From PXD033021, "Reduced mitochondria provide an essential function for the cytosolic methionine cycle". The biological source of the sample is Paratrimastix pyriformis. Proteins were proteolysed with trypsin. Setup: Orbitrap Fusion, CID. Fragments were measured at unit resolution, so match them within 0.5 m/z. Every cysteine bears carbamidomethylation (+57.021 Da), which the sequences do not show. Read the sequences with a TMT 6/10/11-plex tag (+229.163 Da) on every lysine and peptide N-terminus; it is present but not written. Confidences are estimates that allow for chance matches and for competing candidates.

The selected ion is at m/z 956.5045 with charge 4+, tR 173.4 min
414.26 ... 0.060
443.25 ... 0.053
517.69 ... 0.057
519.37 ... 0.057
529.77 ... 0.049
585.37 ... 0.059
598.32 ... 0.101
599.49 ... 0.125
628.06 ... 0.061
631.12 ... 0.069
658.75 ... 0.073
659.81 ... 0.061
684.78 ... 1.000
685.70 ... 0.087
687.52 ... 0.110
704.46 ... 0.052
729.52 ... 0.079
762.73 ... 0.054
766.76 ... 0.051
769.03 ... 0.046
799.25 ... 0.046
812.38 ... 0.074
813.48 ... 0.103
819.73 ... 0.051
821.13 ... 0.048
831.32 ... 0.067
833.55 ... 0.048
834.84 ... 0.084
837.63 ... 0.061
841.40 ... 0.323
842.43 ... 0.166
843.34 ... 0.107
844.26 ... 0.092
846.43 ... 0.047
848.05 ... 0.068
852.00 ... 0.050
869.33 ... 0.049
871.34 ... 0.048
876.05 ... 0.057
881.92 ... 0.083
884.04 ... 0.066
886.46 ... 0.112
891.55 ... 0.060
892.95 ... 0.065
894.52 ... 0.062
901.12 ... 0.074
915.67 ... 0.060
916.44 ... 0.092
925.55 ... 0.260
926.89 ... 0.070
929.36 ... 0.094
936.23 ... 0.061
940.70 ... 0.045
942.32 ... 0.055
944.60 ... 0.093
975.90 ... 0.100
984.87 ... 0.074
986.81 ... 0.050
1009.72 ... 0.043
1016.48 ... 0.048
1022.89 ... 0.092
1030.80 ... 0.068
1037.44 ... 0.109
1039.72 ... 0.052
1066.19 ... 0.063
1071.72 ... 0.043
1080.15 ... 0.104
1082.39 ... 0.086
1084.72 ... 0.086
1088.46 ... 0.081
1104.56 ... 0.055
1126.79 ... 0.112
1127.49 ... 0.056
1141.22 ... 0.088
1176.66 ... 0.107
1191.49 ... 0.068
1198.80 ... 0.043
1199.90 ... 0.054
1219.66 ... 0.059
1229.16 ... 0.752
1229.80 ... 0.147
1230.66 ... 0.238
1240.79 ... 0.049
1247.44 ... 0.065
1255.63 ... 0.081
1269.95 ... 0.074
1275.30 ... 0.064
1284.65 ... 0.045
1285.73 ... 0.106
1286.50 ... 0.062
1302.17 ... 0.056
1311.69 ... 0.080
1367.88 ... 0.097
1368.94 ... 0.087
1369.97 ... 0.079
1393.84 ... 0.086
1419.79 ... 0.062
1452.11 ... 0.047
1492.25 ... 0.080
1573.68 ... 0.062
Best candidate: TSPAAALPTSQ(deam)IPSLDWYPGSLAACPAALSPLVNR
Estimated probability: 45%
Labelled peaks:
y5	598.32
y8	869.33
y10	1037.44
y11²⁺	599.49
y18²⁺	929.36
y24²⁺	1284.65
b7	841.40
b9	1039.72
b11	1255.63
b12²⁺	684.78
b25²⁺	1393.84
a7	813.48
b7+i	842.43